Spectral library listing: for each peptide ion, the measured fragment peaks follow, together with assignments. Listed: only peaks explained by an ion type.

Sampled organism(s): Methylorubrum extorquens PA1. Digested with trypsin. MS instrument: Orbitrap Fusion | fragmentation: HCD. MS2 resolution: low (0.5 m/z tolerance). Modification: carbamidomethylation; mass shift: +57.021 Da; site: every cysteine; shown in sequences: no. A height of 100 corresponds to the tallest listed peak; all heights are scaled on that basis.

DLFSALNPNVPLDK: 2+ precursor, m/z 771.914
120.18:21 "imm(F)"
129.25:8 "y(1)-18"
201.21:24 "a(2)"
229.12:44 "b(2)"
262.09:10 "y(2)"
376.17:9 "b(3)"
445.18:11 "b(4)-18"
463.30:9 "b(4)"
472.25:100 "y(4)"
647.43:15 "b(6)"
762.70:45 "prec-18^2"
782.38:51 "y(7)"
783.34:14 "y(7) iso1"
896.55:18 "y(8)"
897.70:8 "y(8) iso1"
1009.58:12 "y(9)"
1167.79:12 "y(11)"
Conf.: very high

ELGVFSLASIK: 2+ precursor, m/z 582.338
120.20:36 "imm(F)"
129.12:37 "y(1)-18"
215.15:82 "a(2)"
225.12:16 "b(2)-18"
243.10:9 "b(2)"
260.08:10 "y(2)"
300.20:14 "b(3)"
347.21:15 "y(3)"
381.18:18 "b(4)-18"
383.37:25 "y(7)^2"
399.14:10 "b(4)"
418.43:15 "y(4)"
528.34:11 "b(5)-18"
531.30:12 "y(5)"
618.44:52 "y(6)"
619.40:24 "y(6) iso1"
765.48:100 "y(7)"
921.60:24 "y(9)"
922.58:14 "y(9) iso1"
Conf.: very high